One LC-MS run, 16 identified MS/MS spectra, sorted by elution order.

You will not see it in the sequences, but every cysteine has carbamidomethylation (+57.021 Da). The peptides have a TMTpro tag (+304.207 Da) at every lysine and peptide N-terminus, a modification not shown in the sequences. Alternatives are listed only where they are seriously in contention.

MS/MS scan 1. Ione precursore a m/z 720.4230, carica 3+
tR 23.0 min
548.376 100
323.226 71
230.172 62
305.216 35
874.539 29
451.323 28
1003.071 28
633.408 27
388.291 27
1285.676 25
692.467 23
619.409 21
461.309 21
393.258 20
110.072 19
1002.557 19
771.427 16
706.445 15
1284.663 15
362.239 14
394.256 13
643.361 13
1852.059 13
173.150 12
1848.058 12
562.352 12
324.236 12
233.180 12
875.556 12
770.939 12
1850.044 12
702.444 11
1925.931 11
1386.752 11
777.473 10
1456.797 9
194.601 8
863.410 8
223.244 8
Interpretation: RVGRTM[+15.9949]SHHAAALK
Estimated probability: 90%
Error: +3.2 ppm
Backbone bonds with an ion: 4 of 13
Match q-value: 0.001
Species: Mus musculus
What each peak is:
451.323  y1
1285.676  y9
643.361  y9^2
1386.752  y10
461.309  b1
874.539  b5
110.072  immonium H

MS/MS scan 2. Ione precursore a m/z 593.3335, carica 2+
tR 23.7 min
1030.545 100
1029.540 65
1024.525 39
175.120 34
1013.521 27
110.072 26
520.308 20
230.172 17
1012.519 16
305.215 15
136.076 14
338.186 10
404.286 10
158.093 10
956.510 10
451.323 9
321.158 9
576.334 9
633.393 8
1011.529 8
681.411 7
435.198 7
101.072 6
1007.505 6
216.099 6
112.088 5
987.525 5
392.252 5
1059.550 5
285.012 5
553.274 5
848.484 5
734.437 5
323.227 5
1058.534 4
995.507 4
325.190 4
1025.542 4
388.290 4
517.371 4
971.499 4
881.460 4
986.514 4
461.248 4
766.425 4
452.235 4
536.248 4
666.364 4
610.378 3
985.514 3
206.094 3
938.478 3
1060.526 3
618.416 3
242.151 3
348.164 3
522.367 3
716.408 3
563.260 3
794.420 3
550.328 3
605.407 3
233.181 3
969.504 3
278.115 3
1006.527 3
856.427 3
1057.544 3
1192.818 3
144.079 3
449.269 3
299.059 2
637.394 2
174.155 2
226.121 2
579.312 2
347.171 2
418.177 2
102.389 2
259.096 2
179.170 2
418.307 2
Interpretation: SQITNYR
Estimated probability: 98%
Error: +4.2 ppm
Backbone bonds with an ion: 6 of 6
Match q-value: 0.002
Species: Mus musculus
What each peak is:
175.120  y1
338.186  y2
553.274  y4
666.364  y5
794.420  y6
392.252  b1
520.308  b2
633.393  b3
734.437  b4
848.484  b5
158.093  y1-17
321.158  y2-17
435.198  y3-17
536.248  y4-17
101.072  immonium Q
112.088  immonium R-17
136.076  immonium Y
305.215  intact tag

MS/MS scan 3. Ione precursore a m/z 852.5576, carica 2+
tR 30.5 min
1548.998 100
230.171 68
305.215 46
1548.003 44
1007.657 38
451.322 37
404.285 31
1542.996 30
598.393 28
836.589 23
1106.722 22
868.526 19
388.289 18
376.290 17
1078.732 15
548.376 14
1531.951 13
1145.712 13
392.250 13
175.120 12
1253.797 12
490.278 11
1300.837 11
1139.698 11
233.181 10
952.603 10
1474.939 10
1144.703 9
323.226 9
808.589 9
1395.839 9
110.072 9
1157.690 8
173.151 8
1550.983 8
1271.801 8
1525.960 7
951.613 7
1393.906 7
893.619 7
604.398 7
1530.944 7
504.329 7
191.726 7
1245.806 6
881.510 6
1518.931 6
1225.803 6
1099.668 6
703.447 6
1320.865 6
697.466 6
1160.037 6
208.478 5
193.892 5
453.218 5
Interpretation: VKGNVFK
Estimated probability: 99%
Error: +5.3 ppm
Backbone bonds with an ion: 6 of 6
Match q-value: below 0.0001
Species: Mus musculus
What each peak is:
451.322  y1
598.393  y2
697.466  y3
868.526  y5
1300.837  y6
404.285  b1
836.589  b2
893.619  b3
1007.657  b4
504.329  b4^2
1106.722  b5
1253.797  b6
376.290  a1
808.589  a2
1078.732  a5
1225.803  a6
703.447  int(KGNV)
305.215  intact tag

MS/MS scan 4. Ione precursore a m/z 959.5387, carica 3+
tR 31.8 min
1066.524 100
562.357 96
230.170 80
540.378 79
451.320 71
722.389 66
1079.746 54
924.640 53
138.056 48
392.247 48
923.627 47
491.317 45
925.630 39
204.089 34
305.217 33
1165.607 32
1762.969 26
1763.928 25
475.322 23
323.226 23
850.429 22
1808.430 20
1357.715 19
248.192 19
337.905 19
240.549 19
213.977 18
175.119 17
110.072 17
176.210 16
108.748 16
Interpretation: SVACQTDVVTESTDPVKK
Estimated probability: 99%
Error: +5.6 ppm
Backbone bonds with an ion: 9 of 17
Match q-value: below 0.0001
Species: Mus musculus
What each peak is:
451.320  y1
1079.746  y4
540.378  y4^2
392.247  b1
491.317  b2
562.357  b3
722.389  b4
850.429  b5
1066.524  b7
1165.607  b8
305.217  intact tag

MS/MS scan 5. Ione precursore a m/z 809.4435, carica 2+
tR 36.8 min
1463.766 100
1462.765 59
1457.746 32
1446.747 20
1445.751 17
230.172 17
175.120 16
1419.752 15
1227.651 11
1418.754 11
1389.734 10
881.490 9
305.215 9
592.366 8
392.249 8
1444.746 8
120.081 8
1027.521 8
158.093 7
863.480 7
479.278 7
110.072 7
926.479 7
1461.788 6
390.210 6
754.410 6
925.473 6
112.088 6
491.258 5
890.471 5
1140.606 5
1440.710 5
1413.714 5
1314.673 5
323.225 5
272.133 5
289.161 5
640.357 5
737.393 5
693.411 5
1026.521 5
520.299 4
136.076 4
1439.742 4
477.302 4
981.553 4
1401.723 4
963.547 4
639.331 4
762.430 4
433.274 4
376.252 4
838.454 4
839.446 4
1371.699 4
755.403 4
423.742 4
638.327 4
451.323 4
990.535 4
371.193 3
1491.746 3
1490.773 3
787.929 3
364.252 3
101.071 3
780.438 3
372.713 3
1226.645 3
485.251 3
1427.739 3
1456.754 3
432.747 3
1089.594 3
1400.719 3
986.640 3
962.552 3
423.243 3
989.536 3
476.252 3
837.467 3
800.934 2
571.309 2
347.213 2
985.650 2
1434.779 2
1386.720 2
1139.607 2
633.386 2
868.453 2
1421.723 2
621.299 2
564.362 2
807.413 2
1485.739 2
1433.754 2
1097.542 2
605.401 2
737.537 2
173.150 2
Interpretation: SSLTSTVFTTGGR
Estimated probability: 99%
Error: +1.9 ppm
Backbone bonds with an ion: 11 of 12
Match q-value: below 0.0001
Species: Mus musculus
What each peak is:
175.120  y1
289.161  y3
390.210  y4
491.258  y5
638.327  y6
737.393  y7
925.473  y9
1026.521  y10
1139.607  y11
1226.645  y12
392.249  b1
479.278  b2
592.366  b3
693.411  b4
780.438  b5
881.490  b6
158.093  y1-17
272.133  y3-17
621.299  y6-17
762.430  b5-18
863.480  b6-18
962.552  b7-18
364.252  a1
564.362  a3
800.934  p-17^2
112.088  immonium R-17
120.081  immonium F
305.215  intact tag

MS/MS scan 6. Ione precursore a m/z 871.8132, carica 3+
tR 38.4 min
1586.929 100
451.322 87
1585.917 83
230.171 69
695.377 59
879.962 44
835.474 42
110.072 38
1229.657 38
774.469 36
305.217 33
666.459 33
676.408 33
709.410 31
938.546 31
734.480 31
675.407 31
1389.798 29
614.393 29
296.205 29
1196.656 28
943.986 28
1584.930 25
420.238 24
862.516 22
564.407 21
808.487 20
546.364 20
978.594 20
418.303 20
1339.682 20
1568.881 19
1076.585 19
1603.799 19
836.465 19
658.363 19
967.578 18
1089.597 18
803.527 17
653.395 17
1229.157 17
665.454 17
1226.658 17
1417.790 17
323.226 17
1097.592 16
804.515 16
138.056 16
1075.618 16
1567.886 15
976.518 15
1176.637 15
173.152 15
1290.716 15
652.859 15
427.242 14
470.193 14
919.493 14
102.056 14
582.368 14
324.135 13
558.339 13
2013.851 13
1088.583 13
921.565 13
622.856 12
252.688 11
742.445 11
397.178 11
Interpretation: DFQPVREQIPEDQLYK
Estimated probability: 99%
Error: +3.1 ppm
Backbone bonds with an ion: 9 of 15
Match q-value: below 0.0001
Species: Mus musculus
What each peak is:
451.322  y1
614.393  y2
1196.656  y7
1097.592  y15^2
420.238  b1
695.377  b3
1176.637  b7
652.859  b8^2
1417.790  b9
709.410  b9^2
879.962  b12^2
943.986  b13^2
1088.583  y15-18^2
1389.798  a9
470.193  int(PEDQ)
102.056  immonium E
305.217  intact tag

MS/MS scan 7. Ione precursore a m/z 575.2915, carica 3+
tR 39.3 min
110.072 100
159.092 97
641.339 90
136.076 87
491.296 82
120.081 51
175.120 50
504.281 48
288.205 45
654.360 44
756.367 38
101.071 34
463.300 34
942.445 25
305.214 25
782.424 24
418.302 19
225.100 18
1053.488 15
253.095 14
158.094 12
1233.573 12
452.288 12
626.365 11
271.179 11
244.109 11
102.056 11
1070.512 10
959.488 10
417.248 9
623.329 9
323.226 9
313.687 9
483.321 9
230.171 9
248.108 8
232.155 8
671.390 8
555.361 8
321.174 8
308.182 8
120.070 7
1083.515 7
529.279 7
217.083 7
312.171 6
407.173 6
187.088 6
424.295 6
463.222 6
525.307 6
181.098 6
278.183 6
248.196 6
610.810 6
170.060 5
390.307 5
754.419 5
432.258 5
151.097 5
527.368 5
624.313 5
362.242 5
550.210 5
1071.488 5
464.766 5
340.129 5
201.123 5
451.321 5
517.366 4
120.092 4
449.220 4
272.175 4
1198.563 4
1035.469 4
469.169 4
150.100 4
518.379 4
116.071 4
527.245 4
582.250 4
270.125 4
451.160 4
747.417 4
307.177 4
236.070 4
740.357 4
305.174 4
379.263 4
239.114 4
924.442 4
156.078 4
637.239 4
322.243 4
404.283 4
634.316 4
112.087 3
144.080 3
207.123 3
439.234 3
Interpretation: WYHAQM[+15.9949]PDSLR
Estimated probability: 85%
Close rivals: another sequence or form (prob. 15%)
Error: +3.1 ppm
Backbone bonds with an ion: 4 of 10
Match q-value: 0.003
Species: Mus musculus
What each peak is:
175.120  y1
288.205  y2
1070.512  y9
1233.573  y10
491.296  b1
654.360  b2
158.094  y1-17
271.179  y2-17
1053.488  y9-17
527.245  y9-17^2
463.300  a1
626.365  a2
201.123  int(SL)
101.071  immonium Q
110.072  immonium H
112.087  immonium R-17
136.076  immonium Y
159.092  immonium W
305.214  intact tag

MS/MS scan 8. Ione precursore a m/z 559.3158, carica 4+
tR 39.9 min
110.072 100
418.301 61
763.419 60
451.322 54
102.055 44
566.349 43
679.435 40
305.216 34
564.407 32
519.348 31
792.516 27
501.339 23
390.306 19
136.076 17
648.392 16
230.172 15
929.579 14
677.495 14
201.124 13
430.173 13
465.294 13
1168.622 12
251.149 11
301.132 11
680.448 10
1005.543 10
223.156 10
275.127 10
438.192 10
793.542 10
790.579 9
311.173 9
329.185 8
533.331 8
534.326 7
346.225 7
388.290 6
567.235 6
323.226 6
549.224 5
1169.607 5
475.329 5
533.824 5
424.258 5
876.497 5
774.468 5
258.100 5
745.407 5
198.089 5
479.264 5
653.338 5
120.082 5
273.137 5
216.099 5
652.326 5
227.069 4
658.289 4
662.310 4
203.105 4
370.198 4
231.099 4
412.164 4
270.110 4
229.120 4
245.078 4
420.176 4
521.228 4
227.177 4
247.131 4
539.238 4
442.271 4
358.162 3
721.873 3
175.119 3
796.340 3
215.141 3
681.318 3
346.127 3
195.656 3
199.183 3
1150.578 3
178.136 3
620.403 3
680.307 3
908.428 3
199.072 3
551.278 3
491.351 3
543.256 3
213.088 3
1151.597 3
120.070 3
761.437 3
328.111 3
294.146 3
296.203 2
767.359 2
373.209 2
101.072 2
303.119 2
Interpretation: LTEDLEYHHLLDK
Estimated probability: 99%
Error: +4.5 ppm
Backbone bonds with an ion: 12 of 12
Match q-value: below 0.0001
Species: Mus musculus
What each peak is:
451.322  y1
566.349  y2
679.435  y3
792.516  y4
929.579  y5
465.294  y5^2
533.824  y6^2
418.301  b1
519.348  b2
648.392  b3
763.419  b4
876.497  b5
1005.543  b6
1168.622  b7
653.338  b8^2
721.873  b9^2
501.339  b2-18
745.407  b4-18
390.306  a1
491.351  a2
620.403  a3
199.183  int(LL-28)
201.124  int(DL-28)
203.105  int(TE-28)
213.088  int(TE-18)
227.069  int(ED-18)
227.177  int(LL)
229.120  int(DL)
231.099  int(TE)
245.078  int(ED)
247.131  int(HH-28)
273.137  int(YH-28)
275.127  int(HH)
301.132  int(YH)
346.127  int(TED)
358.162  int(EDL)
412.164  int(EYH-18)
430.173  int(EYH)
438.192  int(YHH)
479.264  int(HLLD)
521.228  int(DLEY)
543.256  int(LEYH)
551.278  int(YHHL)
567.235  int(EYHH)
102.055  immonium E
110.072  immonium H
136.076  immonium Y
305.216  intact tag
534.326  y6^2 iso1

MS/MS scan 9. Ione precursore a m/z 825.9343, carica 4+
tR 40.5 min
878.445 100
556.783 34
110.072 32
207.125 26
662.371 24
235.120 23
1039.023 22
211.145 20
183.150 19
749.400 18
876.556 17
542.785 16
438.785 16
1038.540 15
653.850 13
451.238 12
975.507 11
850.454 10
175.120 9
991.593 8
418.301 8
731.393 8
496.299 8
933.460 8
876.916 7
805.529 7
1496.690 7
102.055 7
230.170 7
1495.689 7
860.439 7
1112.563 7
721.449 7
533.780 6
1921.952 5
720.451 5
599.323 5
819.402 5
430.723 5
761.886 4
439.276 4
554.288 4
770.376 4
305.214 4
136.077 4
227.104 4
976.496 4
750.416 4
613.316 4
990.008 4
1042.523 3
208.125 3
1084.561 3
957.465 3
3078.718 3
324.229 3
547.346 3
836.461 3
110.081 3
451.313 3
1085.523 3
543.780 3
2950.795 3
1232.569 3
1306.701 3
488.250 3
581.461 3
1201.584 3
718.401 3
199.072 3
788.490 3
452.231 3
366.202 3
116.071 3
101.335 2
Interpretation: IEDSEPHIPLIDDTDAEDDAPTKR
Estimated probability: 90%
Error: +12.9 ppm
Backbone bonds with an ion: 18 of 23
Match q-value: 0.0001
Species: Mus musculus
What each peak is:
175.120  y1
805.529  y4
876.556  y5
438.785  y5^2
991.593  y6
496.299  y6^2
1306.701  y9
653.850  y9^2
761.886  y11^2
819.402  y12^2
876.916  y13^2
933.460  y14^2
990.008  y15^2
1038.540  y16^2
418.301  b1
547.346  b2
662.371  b3
749.400  b4
878.445  b5
975.507  b6
1112.563  b7
556.783  b7^2
613.316  b8^2
718.401  b10^2
788.490  y4-17
731.393  b4-18
860.439  b5-18
850.454  a5
1084.561  a7
183.150  int(IP-28)
207.125  int(PH-28)
211.145  int(IP)
227.104  int(EP)
235.120  int(PH)
324.229  int(IPL)
554.288  int(PLIDD)
102.055  immonium E
110.072  immonium H
305.214  intact tag

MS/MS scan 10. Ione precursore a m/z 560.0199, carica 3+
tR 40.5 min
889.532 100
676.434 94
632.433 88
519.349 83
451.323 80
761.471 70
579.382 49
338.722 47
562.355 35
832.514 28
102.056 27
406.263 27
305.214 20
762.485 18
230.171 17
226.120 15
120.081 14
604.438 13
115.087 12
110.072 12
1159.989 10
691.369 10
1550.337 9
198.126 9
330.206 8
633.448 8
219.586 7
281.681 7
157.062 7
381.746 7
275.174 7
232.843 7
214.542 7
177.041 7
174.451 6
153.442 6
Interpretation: TLIEAGLPQK
Estimated probability: 99%
Error: +3.4 ppm
Backbone bonds with an ion: 9 of 9
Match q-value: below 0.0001
Species: Mus musculus
What each peak is:
451.323  y1
579.382  y2
676.434  y3
338.722  y3^2
406.263  b1
519.349  b2
632.433  b3
761.471  b4
832.514  b5
889.532  b6
562.355  y2-17
281.681  y2-17^2
330.206  y3-17^2
604.438  a3
198.126  int(PQ-28)
226.120  int(PQ)
102.056  immonium E
305.214  intact tag

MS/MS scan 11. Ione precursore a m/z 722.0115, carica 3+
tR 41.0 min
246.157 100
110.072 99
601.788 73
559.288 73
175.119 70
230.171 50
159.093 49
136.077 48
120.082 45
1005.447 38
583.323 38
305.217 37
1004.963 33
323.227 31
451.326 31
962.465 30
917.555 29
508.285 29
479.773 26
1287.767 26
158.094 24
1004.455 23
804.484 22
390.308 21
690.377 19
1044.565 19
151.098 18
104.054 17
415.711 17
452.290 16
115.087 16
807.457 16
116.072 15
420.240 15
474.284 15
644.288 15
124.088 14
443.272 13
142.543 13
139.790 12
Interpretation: FMYTDWADRDSPEAR
Estimated probability: 99%
Error: +5.1 ppm
Backbone bonds with an ion: 7 of 14
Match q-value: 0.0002
What each peak is:
175.119  y1
246.157  y2
559.288  y5
415.711  y7^2
601.788  y10^2
452.290  b1
583.323  b2
962.465  b5
158.094  y1-17
104.054  immonium M
120.082  immonium F
136.077  immonium Y
159.093  immonium W
305.217  intact tag

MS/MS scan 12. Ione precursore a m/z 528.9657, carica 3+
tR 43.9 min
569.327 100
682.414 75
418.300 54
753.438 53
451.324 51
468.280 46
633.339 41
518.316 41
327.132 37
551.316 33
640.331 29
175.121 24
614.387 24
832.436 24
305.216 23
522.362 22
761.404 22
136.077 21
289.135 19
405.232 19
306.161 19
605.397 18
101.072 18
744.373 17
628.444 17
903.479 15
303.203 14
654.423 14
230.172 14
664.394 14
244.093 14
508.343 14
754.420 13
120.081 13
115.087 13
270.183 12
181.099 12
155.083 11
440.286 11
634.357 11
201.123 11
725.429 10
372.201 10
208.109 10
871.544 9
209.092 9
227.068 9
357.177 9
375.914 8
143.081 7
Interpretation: YTLAAQDLVMR
Estimated probability: 99%
Error: +5.5 ppm
Backbone bonds with an ion: 10 of 10
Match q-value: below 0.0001
Species: Mus musculus
What each peak is:
175.121  y1
306.161  y2
405.232  y3
518.316  y4
633.339  y5
761.404  y6
832.436  y7
903.479  y8
468.280  b1
569.327  b2
682.414  b3
753.438  b4
289.135  y2-17
744.373  y6-17
372.201  y6-18^2
551.316  b2-18
664.394  b3-18
440.286  a1
654.423  a3
115.087  int(AA-28)
143.081  int(AA)
244.093  int(QD)
357.177  int(QDL)
101.072  immonium Q
136.077  immonium Y
305.216  intact tag

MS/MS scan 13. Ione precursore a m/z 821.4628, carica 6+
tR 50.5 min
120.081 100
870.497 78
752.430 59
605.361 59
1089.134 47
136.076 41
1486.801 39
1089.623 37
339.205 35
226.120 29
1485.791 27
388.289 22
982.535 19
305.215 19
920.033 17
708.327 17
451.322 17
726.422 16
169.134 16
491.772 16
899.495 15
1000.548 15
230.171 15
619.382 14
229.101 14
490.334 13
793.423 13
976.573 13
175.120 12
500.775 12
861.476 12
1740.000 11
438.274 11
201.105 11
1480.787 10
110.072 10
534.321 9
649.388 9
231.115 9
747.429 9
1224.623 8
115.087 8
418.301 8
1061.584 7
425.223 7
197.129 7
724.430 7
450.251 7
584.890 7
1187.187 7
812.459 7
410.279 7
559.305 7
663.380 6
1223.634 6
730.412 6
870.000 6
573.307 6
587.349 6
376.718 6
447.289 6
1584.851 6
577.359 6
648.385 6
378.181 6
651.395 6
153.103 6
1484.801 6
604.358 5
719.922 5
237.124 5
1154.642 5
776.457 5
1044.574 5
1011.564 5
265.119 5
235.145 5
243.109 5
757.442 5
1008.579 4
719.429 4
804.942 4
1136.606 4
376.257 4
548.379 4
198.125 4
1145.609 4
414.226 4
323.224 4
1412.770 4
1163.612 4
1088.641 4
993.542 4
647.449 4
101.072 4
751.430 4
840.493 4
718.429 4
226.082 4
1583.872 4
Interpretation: AASAFFTYVSLNQEGKPMPVPQLVPETEDEKKR
Estimated probability: 99%
Error: +6.8 ppm
Backbone bonds with an ion: 17 of 32
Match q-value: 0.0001
Species: Mus musculus
What each peak is:
175.120  y1
584.890  y4^2
757.442  y7^2
1740.000  y9
870.497  y9^2
920.033  y10^2
976.573  y11^2
1089.134  y13^2
726.422  y13^3
1187.187  y15^2
1154.642  y22^3
376.257  b1
447.289  b2
534.321  b3
605.361  b4
752.430  b5
899.495  b6
1000.548  b7
1163.612  b8
1486.801  b22^2
1583.872  b32^3
587.349  b4-18
982.535  b7-18
1145.609  b8-18
724.430  a5
169.134  int(PV-28)
197.129  int(PV)
198.125  int(PQ-28)
201.105  int(PM-28)
226.120  int(PQ)
229.101  int(PM)
237.124  int(TY-28)
243.109  int(NQ)
265.119  int(TY)
339.205  int(PQL)
425.223  int(PMPV)
438.274  int(VPQL)
490.334  int(GK)
718.429  int(GKPM)
101.072  immonium Q
120.081  immonium F
136.076  immonium Y
305.215  intact tag

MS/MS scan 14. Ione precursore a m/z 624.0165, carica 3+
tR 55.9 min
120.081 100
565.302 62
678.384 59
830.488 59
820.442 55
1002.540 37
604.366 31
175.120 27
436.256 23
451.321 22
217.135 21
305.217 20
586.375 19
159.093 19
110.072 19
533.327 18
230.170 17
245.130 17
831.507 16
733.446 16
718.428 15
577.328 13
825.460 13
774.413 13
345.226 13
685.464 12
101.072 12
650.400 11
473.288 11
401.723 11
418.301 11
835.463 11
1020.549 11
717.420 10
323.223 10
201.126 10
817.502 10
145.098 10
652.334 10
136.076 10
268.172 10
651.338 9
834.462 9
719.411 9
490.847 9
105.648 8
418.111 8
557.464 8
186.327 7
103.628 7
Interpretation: MELFSQPFIQAVR
Estimated probability: 99%
Error: +7.1 ppm
Backbone bonds with an ion: 10 of 12
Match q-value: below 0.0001
Species: Mus musculus
What each peak is:
175.120  y1
345.226  y3
473.288  y4
586.375  y5
733.446  y6
830.488  y7
436.256  b1
565.302  b2
678.384  b3
825.460  b4
650.400  a3
217.135  int(PF-28)
245.130  int(PF)
101.072  immonium Q
120.081  immonium F
305.217  intact tag

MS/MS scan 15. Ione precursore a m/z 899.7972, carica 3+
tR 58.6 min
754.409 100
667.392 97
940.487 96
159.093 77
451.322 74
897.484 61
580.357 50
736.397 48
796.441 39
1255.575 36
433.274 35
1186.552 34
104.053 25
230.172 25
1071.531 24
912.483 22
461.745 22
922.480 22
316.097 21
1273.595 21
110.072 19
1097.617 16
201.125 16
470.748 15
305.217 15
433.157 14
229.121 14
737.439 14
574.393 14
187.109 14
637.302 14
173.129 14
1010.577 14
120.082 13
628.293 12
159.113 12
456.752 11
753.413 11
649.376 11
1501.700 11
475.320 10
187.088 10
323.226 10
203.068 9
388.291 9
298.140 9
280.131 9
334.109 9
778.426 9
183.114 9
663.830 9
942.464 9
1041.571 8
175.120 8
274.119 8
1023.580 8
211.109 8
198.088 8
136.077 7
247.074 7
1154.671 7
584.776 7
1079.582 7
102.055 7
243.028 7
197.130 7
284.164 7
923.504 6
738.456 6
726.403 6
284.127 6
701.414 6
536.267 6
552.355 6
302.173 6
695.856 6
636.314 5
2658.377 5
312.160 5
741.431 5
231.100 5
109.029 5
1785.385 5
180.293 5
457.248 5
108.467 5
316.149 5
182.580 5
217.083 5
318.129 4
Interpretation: QFSSWMDSVEVSLTESEK
Estimated probability: 99%
Error: +7.3 ppm
Backbone bonds with an ion: 14 of 17
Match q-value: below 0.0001
Species: Mus musculus
What each peak is:
451.322  y1
580.357  y2
667.392  y3
796.441  y4
897.484  y5
1010.577  y6
1097.617  y7
433.274  b1
754.409  b4
940.487  b5
1071.531  b6
1186.552  b7
1273.595  b8
1501.700  b10
778.426  y4-18
1079.582  y7-18
649.376  b3-18
736.397  b4-18
922.480  b5-18
1255.575  b8-18
552.355  a2
159.113  int(SV-28)
173.129  int(SL-28)
183.114  int(SL-18)
187.109  int(SV)
201.125  int(SL)
203.068  int(DS)
211.109  int(VE-18)
217.083  int(ES)
229.121  int(VE)
231.100  int(TE)
247.074  int(MD)
274.119  int(SW)
284.164  int(SLT-18)
298.140  int(SVE-18)
302.173  int(SLT)
316.097  int(MDS-18)
316.149  int(SVE)
318.129  int(WM)
334.109  int(MDS)
433.157  int(WMD)
102.055  immonium E
104.053  immonium M
120.082  immonium F
159.093  immonium W
305.217  intact tag

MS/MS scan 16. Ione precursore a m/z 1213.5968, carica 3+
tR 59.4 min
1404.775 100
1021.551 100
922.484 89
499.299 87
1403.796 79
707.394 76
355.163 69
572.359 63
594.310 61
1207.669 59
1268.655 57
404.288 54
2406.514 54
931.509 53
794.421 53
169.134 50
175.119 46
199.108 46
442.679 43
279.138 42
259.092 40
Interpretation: DSSLSQVCSPAADPEEEEPVYIEMVGNILR
Estimated probability: 90%
Error: +6.4 ppm
Backbone bonds with an ion: 10 of 29
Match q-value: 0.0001
Species: Mus musculus
What each peak is:
175.119  y1
572.359  y5
931.509  y8
1207.669  y10
1403.796  y12
594.310  b3
707.394  b4
794.421  b5
922.484  b6
1021.551  b7
259.092  int(EE)
355.163  int(PAAD)

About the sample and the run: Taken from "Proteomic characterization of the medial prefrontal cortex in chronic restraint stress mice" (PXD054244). Sample organism: Mus musculus. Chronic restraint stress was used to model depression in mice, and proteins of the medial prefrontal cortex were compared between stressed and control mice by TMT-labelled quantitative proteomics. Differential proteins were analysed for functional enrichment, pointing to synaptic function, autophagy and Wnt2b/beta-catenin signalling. Conditions of this sample: material: medial prefrontal cortex. Digestion: trypsin. Measurements were performed with Orbitrap Fusion Lumos as the instrument.